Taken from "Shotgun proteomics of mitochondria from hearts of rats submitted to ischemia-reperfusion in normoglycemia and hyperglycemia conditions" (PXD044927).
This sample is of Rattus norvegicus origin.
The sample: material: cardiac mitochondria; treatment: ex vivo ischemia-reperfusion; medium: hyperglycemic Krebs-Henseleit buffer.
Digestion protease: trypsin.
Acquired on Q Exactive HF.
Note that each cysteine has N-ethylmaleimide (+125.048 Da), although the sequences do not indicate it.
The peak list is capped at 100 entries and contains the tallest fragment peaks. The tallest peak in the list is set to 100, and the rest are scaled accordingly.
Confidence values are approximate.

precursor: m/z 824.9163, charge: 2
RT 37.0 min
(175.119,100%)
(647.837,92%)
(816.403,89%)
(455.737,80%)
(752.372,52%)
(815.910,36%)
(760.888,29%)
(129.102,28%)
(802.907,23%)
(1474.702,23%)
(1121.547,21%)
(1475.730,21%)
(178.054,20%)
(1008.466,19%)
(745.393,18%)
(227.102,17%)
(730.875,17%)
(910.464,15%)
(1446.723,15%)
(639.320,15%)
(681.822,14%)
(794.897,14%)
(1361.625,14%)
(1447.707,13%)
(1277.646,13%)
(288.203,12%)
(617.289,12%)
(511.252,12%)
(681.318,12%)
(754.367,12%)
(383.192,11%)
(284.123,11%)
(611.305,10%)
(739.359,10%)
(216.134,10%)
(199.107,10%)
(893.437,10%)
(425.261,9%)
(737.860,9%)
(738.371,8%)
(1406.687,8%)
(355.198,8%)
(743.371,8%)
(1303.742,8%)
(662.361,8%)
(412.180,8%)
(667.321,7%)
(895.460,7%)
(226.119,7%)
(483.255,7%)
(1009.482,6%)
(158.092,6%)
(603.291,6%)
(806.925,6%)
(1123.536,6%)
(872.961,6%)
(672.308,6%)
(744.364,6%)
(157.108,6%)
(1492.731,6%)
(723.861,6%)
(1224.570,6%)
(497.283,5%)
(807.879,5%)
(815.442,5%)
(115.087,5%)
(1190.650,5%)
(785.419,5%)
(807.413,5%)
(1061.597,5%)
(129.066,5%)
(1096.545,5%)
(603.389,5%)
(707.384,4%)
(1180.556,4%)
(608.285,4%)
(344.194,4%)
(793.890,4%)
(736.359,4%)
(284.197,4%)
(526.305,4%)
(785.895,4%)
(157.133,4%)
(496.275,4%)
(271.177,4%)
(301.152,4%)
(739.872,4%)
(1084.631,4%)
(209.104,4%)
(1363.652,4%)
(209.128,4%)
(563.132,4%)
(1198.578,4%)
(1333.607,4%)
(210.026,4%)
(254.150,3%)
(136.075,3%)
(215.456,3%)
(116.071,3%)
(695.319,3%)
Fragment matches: y1 +R 175.119, y2 +I 288.203, y3 +H 425.261, y4 +T 526.305, y5 +C 754.367, y6 +R 910.464, y10²⁺ 647.837, y12²⁺ +PE 760.888, b2 +GA 129.066, b3 +P 226.119, b5 +EG 412.180, b6 +V 511.252, b8 +ID 739.359, b9 +R 895.460, b11 +CT 1224.570, b12 +H 1361.625, b12²⁺ 681.318, b13 +I 1474.702, b13²⁺ 737.860, y1-H2O 157.108, y1-NH3 158.092, y2-NH3 271.177, y5-H2O 736.359, y6-NH3 893.437, y7-NH3 1008.466, y8-NH3 1121.547, y10-NH3 1277.646, y10-NH3²⁺ 639.320, y11-NH3 1406.687, y12-NH3²⁺ 752.372, b12-H2O²⁺ 672.308, a6 483.255, a13 1446.723, p-H2O²⁺ 815.910, p-NH3²⁺ 816.403, int PE-CO 199.107, int PE 227.102, int PEG 284.123, int PEGV 383.192, int PEGVI 496.275, int PEGVID 611.305, b12²⁺ iso1 681.822
What it could be:
- GAPEGVIDRCTHIR, probability 99%
Chemical formula: C69H113N23O22S | Calculated mass: 1647.8151 Da | Intensity explained: 61% | Backbone bonds with an ion: 11 of 13 | Order not shown by the fragments: G1-A2, I7-D8